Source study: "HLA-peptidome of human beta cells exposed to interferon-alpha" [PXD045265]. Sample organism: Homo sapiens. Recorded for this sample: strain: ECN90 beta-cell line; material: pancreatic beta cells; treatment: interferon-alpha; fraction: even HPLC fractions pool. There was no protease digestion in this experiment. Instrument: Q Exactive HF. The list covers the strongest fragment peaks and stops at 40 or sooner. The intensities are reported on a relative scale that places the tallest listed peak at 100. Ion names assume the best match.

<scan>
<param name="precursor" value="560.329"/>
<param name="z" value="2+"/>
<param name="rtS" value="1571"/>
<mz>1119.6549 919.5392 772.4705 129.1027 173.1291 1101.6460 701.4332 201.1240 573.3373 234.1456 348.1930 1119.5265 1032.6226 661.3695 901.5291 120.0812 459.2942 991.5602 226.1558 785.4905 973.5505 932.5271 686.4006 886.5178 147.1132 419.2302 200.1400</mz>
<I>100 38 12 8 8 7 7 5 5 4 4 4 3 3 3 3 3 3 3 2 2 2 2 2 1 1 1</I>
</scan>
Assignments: 120.08 -> immonium F, 129.10 -> y1-H2O, 147.11 -> y1, 173.13 -> a2, 200.14 -> internal AK, 201.12 -> b2, 226.16 -> internal PK, 234.15 -> y2, 348.19 -> b3, 419.23 -> b4, 459.29 -> y4, 573.34 -> y5, 661.37 -> b6, 701.43 -> y6, 772.47 -> y7, 886.52 -> b8, 901.53 -> y8-H2O, 919.54 -> y8, 973.55 -> b9, 1032.62 -> y9, 1119.65 -> precursor
Peptide: SLFAKNPKSK
How sure: 99%
Calculated monoisotopic mass: 1118.6448 Da
Intensity explained: 92%
Bond coverage: 8 of 9
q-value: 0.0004
Source protein: Splicing factor 3A subunit 3 (SF3A3, Q12874)
Protein's organism: Homo sapiens
Precursor neutral mass: 1118.643 Da
Order not shown by the fragments: P7-K8